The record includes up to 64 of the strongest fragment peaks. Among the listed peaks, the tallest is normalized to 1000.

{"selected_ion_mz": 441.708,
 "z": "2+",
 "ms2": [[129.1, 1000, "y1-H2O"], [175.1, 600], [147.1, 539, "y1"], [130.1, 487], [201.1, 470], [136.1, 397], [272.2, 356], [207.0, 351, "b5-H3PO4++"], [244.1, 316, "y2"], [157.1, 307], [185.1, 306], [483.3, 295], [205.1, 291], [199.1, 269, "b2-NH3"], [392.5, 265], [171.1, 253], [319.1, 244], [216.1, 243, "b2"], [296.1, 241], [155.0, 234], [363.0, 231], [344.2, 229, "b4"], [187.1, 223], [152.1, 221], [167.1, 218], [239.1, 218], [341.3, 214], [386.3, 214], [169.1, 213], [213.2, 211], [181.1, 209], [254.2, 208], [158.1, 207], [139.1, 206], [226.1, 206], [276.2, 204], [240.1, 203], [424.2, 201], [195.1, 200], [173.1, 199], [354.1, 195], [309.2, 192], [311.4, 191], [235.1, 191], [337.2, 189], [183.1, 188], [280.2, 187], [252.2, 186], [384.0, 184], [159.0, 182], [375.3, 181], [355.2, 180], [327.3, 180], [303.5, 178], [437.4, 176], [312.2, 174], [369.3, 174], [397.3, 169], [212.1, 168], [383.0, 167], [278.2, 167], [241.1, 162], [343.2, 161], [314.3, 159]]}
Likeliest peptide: KSAGS[+79.9663]QPK (65%); else KS[+79.9663]AGSQPK (30%)
The fragments leave the site open.
Protein match: Mortality factor 4-like protein 2 (Morf4l2, Q9R0Q4)
Protein positions: 42-49
Taxon: Mus musculus
Measured neutral mass: 881.401 Da

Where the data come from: Organism(s): Mus musculus. Source instrument: Orbitrap Fusion Lumos. Expect fragment mass errors of up to 0.5 m/z.